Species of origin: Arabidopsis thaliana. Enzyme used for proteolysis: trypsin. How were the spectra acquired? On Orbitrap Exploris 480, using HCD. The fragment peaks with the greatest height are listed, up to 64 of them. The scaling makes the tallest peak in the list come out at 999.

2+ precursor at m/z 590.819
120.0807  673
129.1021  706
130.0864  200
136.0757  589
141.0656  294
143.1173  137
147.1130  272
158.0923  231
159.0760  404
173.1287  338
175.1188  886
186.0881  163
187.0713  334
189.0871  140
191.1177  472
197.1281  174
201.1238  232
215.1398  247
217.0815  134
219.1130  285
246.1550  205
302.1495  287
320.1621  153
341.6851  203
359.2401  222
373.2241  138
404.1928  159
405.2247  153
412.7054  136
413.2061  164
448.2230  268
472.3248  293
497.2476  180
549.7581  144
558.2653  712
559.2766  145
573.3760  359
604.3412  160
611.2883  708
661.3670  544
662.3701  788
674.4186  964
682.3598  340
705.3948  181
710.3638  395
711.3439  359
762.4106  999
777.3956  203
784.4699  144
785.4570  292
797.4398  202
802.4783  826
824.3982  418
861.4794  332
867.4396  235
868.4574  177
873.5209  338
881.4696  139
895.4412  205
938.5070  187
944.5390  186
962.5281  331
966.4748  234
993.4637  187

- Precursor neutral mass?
  In daltons, 1179.623, from (m/z − 1.00728) × 2.

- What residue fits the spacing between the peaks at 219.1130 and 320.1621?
  The distance between the peaks is 101.0491, which fits the residue mass of threonine (T), 101.0477.

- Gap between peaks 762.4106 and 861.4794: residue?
  The two peaks differ by 99.0688; this matches valine (V), residue mass 99.0684.

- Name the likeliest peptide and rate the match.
  1. AFTVGTSQTIR: very high, 99%

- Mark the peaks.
  F immonium	120.0807
y1-NH3	158.0923
y1	175.1188
a2	191.1177
b2	219.1130
b3-H2O	302.1495
b3	320.1621
y5	604.3412
y6	705.3948
y7	762.4106
y8	861.4794
y9	962.5281

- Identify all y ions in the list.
  y1, y5, y6, y7, y8 and y9.

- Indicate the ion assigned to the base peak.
  mz=762.4106; ion=y7; description=the last 7 residues (GTSQTIR), charge 1+

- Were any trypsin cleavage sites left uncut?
  No.

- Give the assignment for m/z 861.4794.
  The annotation at m/z 861.4794 is y8, which stands for the last 8 residues (VGTSQTIR), charge 1+.